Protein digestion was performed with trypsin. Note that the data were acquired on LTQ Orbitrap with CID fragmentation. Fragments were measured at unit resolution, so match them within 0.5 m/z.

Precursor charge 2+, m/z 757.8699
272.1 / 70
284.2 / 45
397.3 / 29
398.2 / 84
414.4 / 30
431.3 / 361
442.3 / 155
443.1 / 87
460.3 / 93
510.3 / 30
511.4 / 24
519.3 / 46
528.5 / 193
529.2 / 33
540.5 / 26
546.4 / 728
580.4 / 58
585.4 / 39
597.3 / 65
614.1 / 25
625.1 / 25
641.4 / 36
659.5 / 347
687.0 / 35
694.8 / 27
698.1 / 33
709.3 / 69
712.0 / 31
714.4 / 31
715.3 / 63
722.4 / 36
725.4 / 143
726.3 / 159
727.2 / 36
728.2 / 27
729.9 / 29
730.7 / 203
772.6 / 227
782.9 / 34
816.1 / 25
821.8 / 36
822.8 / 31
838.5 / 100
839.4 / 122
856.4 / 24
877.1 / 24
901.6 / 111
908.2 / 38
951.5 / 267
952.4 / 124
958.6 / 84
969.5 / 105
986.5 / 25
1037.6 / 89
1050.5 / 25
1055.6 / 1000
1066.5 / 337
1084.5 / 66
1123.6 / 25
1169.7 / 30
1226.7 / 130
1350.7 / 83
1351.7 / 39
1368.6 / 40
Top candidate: QC(cam)GNPGELLN(deam)GQVK
Certainty: confident
Lower-ranked matches: nothing close
Modifications: carbamidomethylation on C2 and deamidation on N10; Formula: C62H103N19O23S; Precursor mass error: +3.8 ppm; Share of listed intensity explained: 80%; Residues the ladder does not order: Q1-C2, G11-K14
Peak labels:
* 272.1 = b2-NH3
* 431.3 = y4
* 442.3 = b4-H2O
* 460.3 = b4
* 528.5 = y10++
* 546.4 = y5
* 585.4 = y11++
* 597.3 = b6-NH3
* 641.4 = y6-H2O
* 659.5 = y6
* 715.3 = a7
* 725.4 = b7-H2O
* 726.3 = b7-NH3
* 727.2 = b7-NH3 iso1
* 772.6 = y7
* 838.5 = b8-H2O
* 839.4 = b8-NH3
* 856.4 = b8
* 901.6 = y8
* 951.5 = b9-H2O
* 952.4 = b9-H2O iso1
* 958.6 = y9
* 969.5 = b9
* 1037.6 = y10-H2O
* 1055.6 = y10
* 1066.5 = b10-H2O
* 1084.5 = b10
* 1123.6 = b11-H2O
* 1169.7 = y11
* 1226.7 = y12
* 1350.7 = b13-H2O